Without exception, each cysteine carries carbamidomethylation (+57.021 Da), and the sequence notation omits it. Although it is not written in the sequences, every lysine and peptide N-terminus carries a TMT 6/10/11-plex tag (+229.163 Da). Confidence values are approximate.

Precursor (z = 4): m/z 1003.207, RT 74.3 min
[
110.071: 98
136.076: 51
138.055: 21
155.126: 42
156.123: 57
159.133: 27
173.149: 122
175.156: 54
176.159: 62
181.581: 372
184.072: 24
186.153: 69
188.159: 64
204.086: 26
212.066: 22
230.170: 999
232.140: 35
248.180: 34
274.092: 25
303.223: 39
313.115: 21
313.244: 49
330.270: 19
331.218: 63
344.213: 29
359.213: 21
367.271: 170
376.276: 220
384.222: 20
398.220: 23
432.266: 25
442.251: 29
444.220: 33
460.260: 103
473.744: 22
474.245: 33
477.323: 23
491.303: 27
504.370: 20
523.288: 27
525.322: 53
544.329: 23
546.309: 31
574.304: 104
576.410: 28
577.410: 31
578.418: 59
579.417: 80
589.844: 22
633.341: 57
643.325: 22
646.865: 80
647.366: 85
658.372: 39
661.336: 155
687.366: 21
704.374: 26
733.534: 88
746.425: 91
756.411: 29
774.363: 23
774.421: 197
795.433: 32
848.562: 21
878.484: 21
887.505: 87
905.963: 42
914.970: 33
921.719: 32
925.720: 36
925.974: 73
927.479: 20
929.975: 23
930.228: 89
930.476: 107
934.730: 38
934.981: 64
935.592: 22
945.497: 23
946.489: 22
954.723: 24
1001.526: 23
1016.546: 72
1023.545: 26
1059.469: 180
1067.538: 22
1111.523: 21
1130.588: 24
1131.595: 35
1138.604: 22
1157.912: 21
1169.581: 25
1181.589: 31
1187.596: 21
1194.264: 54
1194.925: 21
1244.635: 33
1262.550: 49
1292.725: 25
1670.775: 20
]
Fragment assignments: 376.276: y1; 733.534: y2; 367.271: y2²⁺; 848.562: y3; 935.592: y4; 525.322: y5²⁺; 589.844: y6²⁺; 1292.725: y7; 646.865: y7²⁺; 704.374: y8²⁺; 331.218: b1; 460.260: b2; 574.304: b3; 661.336: b4; 774.421: b5; 887.505: b6; 1016.546: b7; 1130.588: b8; 1244.635: b9; 442.251: b2-H2O; 643.325: b4-H2O; 756.411: b5-H2O; 1670.775: b13-H3PO4; 303.223: a1; 432.266: a2; 546.309: a3; 633.341: a4; 746.425: a5; 230.170: tag ion; 647.366: y7²⁺+i
Peptide matches: {"TENSLLENNS[+79.9663]NENKS[+79.9663]ET[+79.9663]DNENSDKK": 0.90}
Theoretical neutral mass: 4008.8051 Da; Cleavages seen: 17 of 24; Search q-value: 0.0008; Source protein: Tetratricopeptide repeat protein, putative (PF3D7_1241900, Q8I510); Location: 174-198; Protein's organism: Plasmodium falciparum; Measured neutral mass: 4008.799 Da

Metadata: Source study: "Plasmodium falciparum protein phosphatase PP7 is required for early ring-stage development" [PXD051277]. Sample: Plasmodium falciparum 3D7. Digestion of the proteins employed trypsin. Fragmentation: HCD; instrument: Orbitrap Eclipse.